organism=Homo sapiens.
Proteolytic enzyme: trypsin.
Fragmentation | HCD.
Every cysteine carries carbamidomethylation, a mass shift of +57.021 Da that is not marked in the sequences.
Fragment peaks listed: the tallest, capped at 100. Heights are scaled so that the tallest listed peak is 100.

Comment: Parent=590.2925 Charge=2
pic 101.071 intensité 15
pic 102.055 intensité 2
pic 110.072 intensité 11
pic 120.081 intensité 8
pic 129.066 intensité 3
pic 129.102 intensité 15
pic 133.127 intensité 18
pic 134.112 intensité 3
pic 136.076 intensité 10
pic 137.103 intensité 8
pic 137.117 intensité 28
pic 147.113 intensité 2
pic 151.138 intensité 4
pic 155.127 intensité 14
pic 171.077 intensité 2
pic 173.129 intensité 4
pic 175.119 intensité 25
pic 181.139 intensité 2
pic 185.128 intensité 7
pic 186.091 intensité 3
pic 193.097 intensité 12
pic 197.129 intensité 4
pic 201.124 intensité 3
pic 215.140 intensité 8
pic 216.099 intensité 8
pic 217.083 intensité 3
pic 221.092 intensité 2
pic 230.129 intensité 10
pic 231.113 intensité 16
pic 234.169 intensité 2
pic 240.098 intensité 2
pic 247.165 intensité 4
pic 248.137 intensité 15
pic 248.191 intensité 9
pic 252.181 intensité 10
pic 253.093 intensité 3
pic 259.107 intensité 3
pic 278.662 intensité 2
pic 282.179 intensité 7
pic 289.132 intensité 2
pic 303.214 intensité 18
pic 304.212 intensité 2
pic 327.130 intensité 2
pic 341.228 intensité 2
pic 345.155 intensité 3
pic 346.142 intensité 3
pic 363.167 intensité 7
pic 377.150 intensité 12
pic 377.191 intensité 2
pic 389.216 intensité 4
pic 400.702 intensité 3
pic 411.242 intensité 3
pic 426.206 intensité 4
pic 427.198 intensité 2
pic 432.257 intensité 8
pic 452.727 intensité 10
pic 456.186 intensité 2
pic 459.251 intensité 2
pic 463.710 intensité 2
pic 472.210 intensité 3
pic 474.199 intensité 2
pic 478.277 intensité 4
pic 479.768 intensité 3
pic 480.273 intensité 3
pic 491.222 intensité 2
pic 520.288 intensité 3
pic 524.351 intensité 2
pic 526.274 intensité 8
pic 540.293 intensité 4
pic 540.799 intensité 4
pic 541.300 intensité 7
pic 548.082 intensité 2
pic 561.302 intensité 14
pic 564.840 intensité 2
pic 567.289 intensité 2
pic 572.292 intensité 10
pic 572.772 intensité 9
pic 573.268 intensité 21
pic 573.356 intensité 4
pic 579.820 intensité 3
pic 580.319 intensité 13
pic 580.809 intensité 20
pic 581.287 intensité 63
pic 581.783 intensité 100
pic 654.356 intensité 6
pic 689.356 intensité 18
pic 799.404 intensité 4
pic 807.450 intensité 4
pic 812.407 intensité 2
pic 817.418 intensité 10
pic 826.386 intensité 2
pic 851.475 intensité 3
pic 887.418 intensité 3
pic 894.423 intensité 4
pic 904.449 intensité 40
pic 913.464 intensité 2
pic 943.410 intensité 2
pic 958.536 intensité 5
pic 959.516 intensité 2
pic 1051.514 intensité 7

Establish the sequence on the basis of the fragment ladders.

Neutral mass 1178.570 Da (precursor m/z 590.2925, 2+).

The y series goes from the C-terminus, and its starting value is water plus a proton (19.018):
y1 175.119: +156.101 = R
y2 303.214: +128.095 = K
y3 432.257: +129.043 = E
y4 561.302: +129.045 = E
y5 689.356: +128.054 = Q
y6 817.418: +128.062 = Q
y7 904.449: +87.031 = S
y8 1051.514: +147.065 = F
Final y -> MH+: 128.06 = Q

Beginning at a proton (1.007), read the b ions from the N-terminus:
b? 363.167: +362.160 = unidentified residues
b? 491.222: +128.055 = Q

Match: QFSQQEEKR, calculated mass 1178.568 Da.

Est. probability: 99%
What each peak is:
101.071 a1
102.055 imm E
120.081 imm F
175.119 y1
216.099 internal SQ
248.137 a2
259.107 b2-NH3
303.214 y2
345.155 b3-H2O
346.142 b3-NH3
363.167 b3
400.702 y6-NH3++
432.257 y3
452.727 y7++
474.199 b4-NH3
491.222 b4
561.302 y4
581.287 parent-H2O++
581.783 parent-NH3++
689.356 y5
799.404 y6-H2O
817.418 y6
887.418 y7-NH3
904.449 y7
1051.514 y8